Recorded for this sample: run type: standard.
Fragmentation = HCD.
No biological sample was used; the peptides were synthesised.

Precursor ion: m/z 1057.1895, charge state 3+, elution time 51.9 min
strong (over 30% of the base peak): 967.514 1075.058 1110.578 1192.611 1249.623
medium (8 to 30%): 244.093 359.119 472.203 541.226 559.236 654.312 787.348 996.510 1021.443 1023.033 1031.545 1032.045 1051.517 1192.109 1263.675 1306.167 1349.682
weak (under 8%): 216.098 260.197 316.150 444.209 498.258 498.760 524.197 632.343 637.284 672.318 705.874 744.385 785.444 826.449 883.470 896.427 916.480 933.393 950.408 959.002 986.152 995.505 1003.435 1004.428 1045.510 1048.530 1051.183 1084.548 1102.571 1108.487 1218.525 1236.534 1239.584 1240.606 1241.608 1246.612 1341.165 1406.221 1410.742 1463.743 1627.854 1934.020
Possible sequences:
1) NEDLSLDYASQPANLQFPHIMPLAEDIK (0.99)
Molecular formula: C141H217N35O46S | Theoretical neutral mass: 3168.5438 Da | Error: +0.9 ppm | Matched intensity: 90%
Assigned peaks: 260.197 -> y(2); 785.444 -> y(7); 916.480 -> y(8); 1263.675 -> y(11); 632.343 -> y(11)²⁺; 1410.742 -> y(12); 705.874 -> y(12)²⁺; 826.449 -> y(14)²⁺; 883.470 -> y(15)²⁺; 1934.020 -> y(17); 967.514 -> y(17)²⁺; 1031.545 -> y(18)²⁺; 1075.058 -> y(19)²⁺; 1110.578 -> y(20)²⁺; 1192.109 -> y(21)²⁺; 1249.623 -> y(22)²⁺; 1306.167 -> y(23)²⁺; 1349.682 -> y(24)²⁺; 1406.221 -> y(25)²⁺; 1463.743 -> y(26)²⁺; 244.093 -> b(2); 359.119 -> b(3); 472.203 -> b(4); 559.236 -> b(5); 672.318 -> b(6); 787.348 -> b(7); 950.408 -> b(8); 1021.443 -> b(9); 1108.487 -> b(10); 1236.534 -> b(11); 959.002 -> y(17)-NH3²⁺; 1023.033 -> y(18)-NH3²⁺; 1240.606 -> y(22)-H2O²⁺; 1341.165 -> y(24)-NH3²⁺; 541.226 -> b(5)-H2O; 654.312 -> b(6)-H2O; 933.393 -> b(8)-NH3; 1003.435 -> b(9)-H2O; 1004.428 -> b(9)-NH3; 1218.525 -> b(11)-H2O; 216.098 -> a(2); 444.209 -> a(4); 1051.183 -> parent-H2O³⁺; 1051.517 -> parent-NH3³⁺; 316.150 -> DLS internal; 1032.045 -> y(18)²⁺ isotope; 1192.611 -> y(21)²⁺ isotope